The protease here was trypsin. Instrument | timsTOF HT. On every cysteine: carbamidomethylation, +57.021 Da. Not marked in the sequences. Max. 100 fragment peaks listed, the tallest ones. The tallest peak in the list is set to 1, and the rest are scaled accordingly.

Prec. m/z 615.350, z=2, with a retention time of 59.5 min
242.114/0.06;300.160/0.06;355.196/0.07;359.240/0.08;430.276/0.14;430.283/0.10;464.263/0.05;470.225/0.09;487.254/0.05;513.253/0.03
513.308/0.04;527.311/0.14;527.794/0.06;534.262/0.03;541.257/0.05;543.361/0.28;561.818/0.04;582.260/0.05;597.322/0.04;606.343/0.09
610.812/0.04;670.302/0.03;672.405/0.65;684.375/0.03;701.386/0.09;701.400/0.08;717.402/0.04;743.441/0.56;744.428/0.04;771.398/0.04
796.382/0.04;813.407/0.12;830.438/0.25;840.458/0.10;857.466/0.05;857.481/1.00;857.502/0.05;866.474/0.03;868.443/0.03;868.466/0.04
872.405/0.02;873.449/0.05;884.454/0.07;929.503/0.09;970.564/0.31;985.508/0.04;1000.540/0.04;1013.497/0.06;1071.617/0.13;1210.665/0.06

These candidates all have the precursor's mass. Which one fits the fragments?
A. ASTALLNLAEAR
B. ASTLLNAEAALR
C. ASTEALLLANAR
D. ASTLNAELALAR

Candidate D.

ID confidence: very high
Assigned peaks: b3-H2O 242.114; b4-H2O 355.196; y3 359.240; y4 430.276; b5-NH3 470.225; b5 487.254; y10-H2O²⁺ 527.311; y10-NH3²⁺ 527.794; b6-NH3 541.257; y5 543.361; precursor-H2O²⁺ 606.343; b7-NH3 670.302; y6 672.405; y7 743.441; y8-NH3 840.458; y8 857.481; y9 970.564; y10 1071.617